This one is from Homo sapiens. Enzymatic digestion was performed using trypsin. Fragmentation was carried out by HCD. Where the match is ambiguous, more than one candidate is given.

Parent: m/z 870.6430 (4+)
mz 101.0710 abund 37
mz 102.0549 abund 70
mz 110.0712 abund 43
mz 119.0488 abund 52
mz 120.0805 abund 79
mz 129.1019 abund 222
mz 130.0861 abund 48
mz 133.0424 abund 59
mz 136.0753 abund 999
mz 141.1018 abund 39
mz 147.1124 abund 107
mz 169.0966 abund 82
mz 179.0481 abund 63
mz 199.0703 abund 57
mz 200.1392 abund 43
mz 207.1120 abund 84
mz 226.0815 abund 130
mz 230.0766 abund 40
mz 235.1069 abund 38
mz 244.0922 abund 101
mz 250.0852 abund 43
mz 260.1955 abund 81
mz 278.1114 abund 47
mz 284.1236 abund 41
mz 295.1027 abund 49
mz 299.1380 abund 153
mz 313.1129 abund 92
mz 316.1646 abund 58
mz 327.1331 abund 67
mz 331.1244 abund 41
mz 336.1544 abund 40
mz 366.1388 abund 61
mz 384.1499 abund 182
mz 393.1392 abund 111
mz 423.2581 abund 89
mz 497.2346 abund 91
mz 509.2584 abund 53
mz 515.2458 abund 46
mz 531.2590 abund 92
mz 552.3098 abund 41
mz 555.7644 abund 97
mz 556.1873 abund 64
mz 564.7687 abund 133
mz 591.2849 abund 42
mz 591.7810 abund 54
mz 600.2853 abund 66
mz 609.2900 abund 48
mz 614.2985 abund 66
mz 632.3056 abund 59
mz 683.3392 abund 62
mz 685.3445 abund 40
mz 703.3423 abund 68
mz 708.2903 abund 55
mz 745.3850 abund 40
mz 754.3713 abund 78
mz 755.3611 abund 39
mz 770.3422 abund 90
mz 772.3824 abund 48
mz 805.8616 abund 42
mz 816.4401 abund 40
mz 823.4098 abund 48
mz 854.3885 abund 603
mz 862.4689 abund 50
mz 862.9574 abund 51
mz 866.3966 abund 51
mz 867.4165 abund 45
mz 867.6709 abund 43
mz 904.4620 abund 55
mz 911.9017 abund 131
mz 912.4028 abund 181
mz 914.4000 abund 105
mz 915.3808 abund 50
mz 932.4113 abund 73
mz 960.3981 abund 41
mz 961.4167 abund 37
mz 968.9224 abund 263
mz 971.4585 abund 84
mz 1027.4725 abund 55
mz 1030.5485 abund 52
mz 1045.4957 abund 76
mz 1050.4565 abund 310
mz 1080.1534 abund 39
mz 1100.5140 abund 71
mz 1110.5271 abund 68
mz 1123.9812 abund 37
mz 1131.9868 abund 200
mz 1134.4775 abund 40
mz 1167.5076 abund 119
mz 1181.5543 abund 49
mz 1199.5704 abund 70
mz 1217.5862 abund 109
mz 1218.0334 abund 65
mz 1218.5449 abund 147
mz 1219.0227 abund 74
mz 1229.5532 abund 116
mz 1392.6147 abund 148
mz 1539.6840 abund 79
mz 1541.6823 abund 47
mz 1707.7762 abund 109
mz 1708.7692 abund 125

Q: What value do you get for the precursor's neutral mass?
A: 3478.543 Da, the result of (m/z minus 1.00728) times 4.

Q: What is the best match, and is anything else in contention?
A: ENSALKEC[+57.0215]LTAYYNDPAFYEEC[+57.0215]KMEYLK
Chance of being right: 0.99

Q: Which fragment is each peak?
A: 102.05: a1 | 120.08: immonium F | 129.10: y1-18 | 130.09: y1-17 | 133.04: immonium C(cam) | 136.08: immonium Y | 141.10: internal PA-28 | 147.11: y1 | 169.10: internal PA | 207.11: internal AY-28 | 226.08: b2-18 | 230.08: internal ND | 235.11: internal AY | 244.09: b2 | 260.20: y2 | 278.11: internal YN | 284.12: internal DPA | 299.14: internal YY-28 | 313.11: b3-18 | 316.16: internal PAF | 327.13: internal YY | 331.12: b3 | 336.15: internal TAY | 384.15: b4-18 | 393.14: internal YND | 423.26: y3 | 497.23: b5-18 | 515.25: b5 | 531.26: internal LKEC[+57.0215] | 564.77: b10-18^2 | 600.29: b11-18^2 | 609.29: b11^2 | 683.34: y5 | 754.37: b7-18 | 755.36: b7-17 | 770.34: y11^2 | 772.38: b7 | 805.86: y12^2 | 854.39: y13^2 | 911.90: y14^2 | 912.40: y14^2 M+1 | 914.40: b8-18 | 915.38: b8-17 | 932.41: b8 | 968.92: y15^2 | 971.46: y7 | 1045.50: b9 | 1050.46: y16^2 | 1100.51: y8 | 1131.99: y17^2 | 1167.51: y18^2 | 1199.57: b11-18 | 1217.59: b11 | 1218.03: y19^2 | 1218.54: y19^2 M+1 | 1229.55: y9 | 1392.61: y10 | 1539.68: y11 | 1707.78: y13 | 1708.77: y13 M+1

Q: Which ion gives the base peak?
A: Peak m/z 136.0753 -> immonium Y: the immonium ion of tyrosine.

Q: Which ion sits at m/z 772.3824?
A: The peak at m/z 772.3824 comes from b7, that is, the first 7 residues (ENSALKE), charge 1+.

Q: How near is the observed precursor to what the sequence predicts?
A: m/z (calc) = 870.6425; error = +0.6 ppm.